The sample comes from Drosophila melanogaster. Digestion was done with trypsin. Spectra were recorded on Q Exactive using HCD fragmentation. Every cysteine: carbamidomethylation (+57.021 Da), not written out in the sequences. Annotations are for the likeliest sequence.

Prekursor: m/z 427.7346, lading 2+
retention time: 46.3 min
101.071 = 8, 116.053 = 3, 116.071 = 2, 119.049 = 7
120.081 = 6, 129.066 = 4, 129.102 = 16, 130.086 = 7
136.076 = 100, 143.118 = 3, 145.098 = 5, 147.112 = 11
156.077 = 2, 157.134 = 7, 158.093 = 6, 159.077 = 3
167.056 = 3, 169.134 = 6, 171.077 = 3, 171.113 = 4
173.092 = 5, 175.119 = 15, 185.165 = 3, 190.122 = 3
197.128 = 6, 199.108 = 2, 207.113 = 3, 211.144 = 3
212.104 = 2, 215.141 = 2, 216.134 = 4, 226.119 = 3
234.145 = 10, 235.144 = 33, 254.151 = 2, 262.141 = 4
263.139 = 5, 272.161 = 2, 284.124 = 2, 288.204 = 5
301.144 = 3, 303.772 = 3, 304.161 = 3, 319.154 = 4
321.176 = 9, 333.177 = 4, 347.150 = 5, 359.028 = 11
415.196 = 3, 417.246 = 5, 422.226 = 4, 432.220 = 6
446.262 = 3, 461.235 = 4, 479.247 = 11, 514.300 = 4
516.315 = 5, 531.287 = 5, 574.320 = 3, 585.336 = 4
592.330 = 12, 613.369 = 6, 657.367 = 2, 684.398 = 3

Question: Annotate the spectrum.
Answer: y1-H2O (129.10), y1-NH3 (130.09), Y immonium (136.08), int(IG-CO) (143.12), y1 (147.11), int(GT) (159.08), int(IG) (171.11), y2-H2O (216.13), y2 (234.15), a2 (235.14), int(IGT-H2O) (254.15), b2 (263.14), int(IGT) (272.16), y3 (321.18), y4 (422.23), y5-H2O (461.24), y5 (479.25), y6-H2O (574.32), y6 (592.33)

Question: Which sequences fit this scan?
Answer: YVIGTSSK
Confidence in the match: 99%